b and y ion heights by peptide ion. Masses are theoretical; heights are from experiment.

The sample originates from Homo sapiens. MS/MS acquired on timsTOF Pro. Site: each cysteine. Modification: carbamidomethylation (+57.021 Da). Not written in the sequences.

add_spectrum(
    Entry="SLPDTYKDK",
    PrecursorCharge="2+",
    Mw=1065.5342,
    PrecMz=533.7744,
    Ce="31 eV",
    peak_list={390.235: (365, "y3"), 553.298: (747, "y4"), 654.346: (135, "y5"), 677.314: (56, "b6"), 769.373: (449, "y6"), 866.425: (1000, "y7")}
)

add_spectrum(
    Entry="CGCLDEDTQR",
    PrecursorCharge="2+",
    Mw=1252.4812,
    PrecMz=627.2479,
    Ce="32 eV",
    peak_list={378.090: (201, "b3"), 404.225: (490, "y3"), 491.174: (96, "b4"), 519.252: (456, "y4"), 606.201: (239, "b5"), 648.295: (427, "y5"), 763.322: (1000, "y6"), 850.271: (146, "b7"), 876.406: (448, "y7"), 1036.436: (142, "y8"), 1093.458: (276, "y9")}
)

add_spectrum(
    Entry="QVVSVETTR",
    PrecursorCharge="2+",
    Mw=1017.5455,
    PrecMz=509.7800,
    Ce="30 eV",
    peak_list={228.134: (274, "b2"), 327.203: (246, "b3"), 377.214: (687, "y3"), 506.257: (347, "y4"), 605.325: (1000, "y5"), 692.357: (655, "y6"), 791.426: (641, "y7"), 890.494: (175, "y8")}
)

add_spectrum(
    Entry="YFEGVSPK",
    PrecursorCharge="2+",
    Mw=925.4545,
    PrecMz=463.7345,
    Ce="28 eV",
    peak_list={244.166: (566, "y2"), 311.139: (305, "b2"), 331.198: (195, "y3"), 430.266: (355, "y4"), 487.287: (727, "y5"), 616.330: (1000, "y6"), 763.398: (328, "y7")}
)

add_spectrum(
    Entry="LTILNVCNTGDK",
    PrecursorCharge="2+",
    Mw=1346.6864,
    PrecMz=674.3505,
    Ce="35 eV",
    peak_list={215.139: (784, "b2"), 555.350: (1000, "b5"), 694.282: (637, "y6"), 793.351: (441, "y7"), 907.394: (196, "y8"), 1020.478: (706, "y9"), 1133.562: (951, "y10"), 1234.610: (373, "y11")}
)

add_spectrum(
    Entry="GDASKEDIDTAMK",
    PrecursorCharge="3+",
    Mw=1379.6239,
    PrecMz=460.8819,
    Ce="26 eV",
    peak_list={349.190: (887, "y3"), 450.238: (807, "y4"), 525.760: (879, "y9++"), 569.276: (1000, "y10++"), 604.795: (976, "y11++"), 703.289: (581, "b7"), 793.376: (968, "y7"), 922.419: (911, "y8")}
)

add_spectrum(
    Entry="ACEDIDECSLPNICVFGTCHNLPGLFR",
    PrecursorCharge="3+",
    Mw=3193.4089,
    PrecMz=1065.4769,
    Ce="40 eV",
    peak_list={476.145: (898, "b4"), 589.229: (527, "b5"), 589.346: (547, "y5"), 704.256: (142, "b6"), 709.854: (959, "y12++"), 816.473: (291, "y7"), 839.403: (608, "y14++"), 952.967: (1000, "y16++"), 953.532: (703, "y8"), 1001.493: (736, "y17++"), 1058.035: (459, "y18++"), 1101.551: (683, "y19++"), 1181.566: (439, "y20++"), 1193.445: (439, "b10"), 1303.601: (662, "y22++"), 1417.657: (419, "y24++")}
)

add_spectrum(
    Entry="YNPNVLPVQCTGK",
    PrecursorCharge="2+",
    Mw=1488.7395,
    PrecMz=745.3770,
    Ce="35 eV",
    peak_list={278.114: (144, "b2"), 305.182: (109, "y3"), 465.213: (142, "y4"), 489.209: (121, "b4"), 588.278: (183, "b5"), 593.271: (129, "y5"), 692.340: (112, "y6"), 701.362: (131, "b6"), 789.392: (1000, "y7"), 798.414: (48, "b7"), 897.483: (91, "b8"), 902.476: (481, "y8"), 1001.545: (99, "y9"), 1025.542: (52, "b9"), 1115.588: (87, "y10"), 1212.641: (144, "y11"), 1326.683: (60, "y12")}
)

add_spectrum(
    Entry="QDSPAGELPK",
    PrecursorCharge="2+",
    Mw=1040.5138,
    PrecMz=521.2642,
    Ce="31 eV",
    peak_list={331.125: (593, "b3"), 486.292: (664, "y4"), 543.314: (400, "y5"), 614.351: (628, "y6"), 711.404: (571, "y7"), 798.436: (1000, "y8")}
)

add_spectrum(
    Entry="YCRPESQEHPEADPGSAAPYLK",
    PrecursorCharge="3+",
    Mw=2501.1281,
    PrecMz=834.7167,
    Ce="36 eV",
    peak_list={520.313: (778, "y4"), 594.249: (637, "b9++"), 903.493: (378, "y9"), 956.400: (1000, "b17++"), 991.919: (556, "b18++"), 1050.431: (519, "b8"), 1315.653: (570, "y13")}
)

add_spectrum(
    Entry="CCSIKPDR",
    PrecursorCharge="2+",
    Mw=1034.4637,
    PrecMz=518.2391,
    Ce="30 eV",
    peak_list={387.199: (961, "y3"), 408.101: (811, "b3"), 515.294: (824, "y4"), 628.378: (1000, "y5"), 715.410: (333, "y6"), 875.440: (647, "y7")}
)

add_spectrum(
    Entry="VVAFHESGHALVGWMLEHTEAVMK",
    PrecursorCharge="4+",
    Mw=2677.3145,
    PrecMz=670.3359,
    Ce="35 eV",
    peak_list={408.208: (625, "y7++"), 482.735: (438, "b9++"), 518.254: (844, "b10++"), 554.309: (306, "b5"), 574.796: (744, "b11++"), 577.301: (444, "y5"), 624.330: (794, "b12++"), 652.841: (1000, "b13++"), 683.351: (312, "b6"), 815.408: (375, "y7"), 827.405: (500, "b8"), 944.451: (587, "y8"), 964.464: (381, "b9"), 1057.535: (425, "y9"), 1148.585: (275, "b11"), 1188.575: (256, "y10"), 1247.653: (319, "b12")}
)

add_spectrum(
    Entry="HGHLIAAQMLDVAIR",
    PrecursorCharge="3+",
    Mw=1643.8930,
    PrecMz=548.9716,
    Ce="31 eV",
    peak_list={315.180: (630, "b6++"), 332.147: (750, "b3"), 445.231: (283, "b4"), 458.309: (408, "y4"), 544.300: (864, "y10++"), 558.315: (293, "b5"), 573.336: (435, "y5"), 629.352: (451, "b6"), 657.384: (560, "y12++"), 679.356: (484, "b13++"), 686.420: (1000, "y6"), 700.389: (522, "b7"), 817.460: (587, "y7"), 828.448: (435, "b8"), 1087.593: (353, "y10")}
)